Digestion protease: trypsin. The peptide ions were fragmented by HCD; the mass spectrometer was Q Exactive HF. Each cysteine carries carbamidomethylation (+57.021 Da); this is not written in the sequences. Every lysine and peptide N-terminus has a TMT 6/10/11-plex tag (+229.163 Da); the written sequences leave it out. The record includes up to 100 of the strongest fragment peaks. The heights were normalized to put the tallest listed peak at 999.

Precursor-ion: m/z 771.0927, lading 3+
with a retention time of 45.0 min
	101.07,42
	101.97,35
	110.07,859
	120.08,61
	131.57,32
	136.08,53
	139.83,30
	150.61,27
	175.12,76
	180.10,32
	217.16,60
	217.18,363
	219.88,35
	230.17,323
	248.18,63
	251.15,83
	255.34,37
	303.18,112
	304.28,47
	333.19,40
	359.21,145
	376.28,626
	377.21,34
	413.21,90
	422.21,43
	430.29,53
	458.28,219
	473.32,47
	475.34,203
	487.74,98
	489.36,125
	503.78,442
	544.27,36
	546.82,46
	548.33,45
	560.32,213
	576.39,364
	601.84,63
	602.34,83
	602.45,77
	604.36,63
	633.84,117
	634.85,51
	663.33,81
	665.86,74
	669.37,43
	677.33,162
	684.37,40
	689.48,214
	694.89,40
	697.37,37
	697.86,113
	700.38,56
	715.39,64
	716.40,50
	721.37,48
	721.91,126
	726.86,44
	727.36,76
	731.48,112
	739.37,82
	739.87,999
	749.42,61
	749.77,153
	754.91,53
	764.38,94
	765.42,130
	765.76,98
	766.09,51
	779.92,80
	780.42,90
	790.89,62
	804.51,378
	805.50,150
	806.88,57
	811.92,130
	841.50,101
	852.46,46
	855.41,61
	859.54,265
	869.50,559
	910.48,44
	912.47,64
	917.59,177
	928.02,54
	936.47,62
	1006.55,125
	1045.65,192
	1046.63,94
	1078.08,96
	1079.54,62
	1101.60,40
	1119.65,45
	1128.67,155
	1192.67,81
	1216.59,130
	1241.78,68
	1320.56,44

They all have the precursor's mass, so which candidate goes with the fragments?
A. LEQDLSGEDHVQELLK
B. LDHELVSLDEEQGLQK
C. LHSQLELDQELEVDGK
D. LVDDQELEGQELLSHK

Choice A, LEQDLSGEDHVQELLK.

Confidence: strong, 95%
Fragment assignments:
ion	m/z
y(1)	376.28
y(2)	489.36
y(3)	602.45
y(4)	731.48
y(5)	859.54
y(7)^2+	548.33
b(4)	715.39
b(9)	1216.59
b(10)^2+	677.33
b(11)^2+	726.86
b(12)^2+	790.89
b(13)^2+	855.41
y(8)-H2O	1192.67
b(4)-H2O	697.37
parent-NH3^3+	765.42
imm. Q	101.07
imm. H	110.07
intact tag	230.17
Probable second peptide in the scan: EVPNTVHLM[Oxidation]QLDITVK (3+, m/z 771.11): b(2) 458.28, y(2) 475.34, y(3) 576.39, y(4) 689.48, y(5) 804.51, b(6) 869.50, y(6) 917.59, b(7) 1006.55, y(7) 1045.65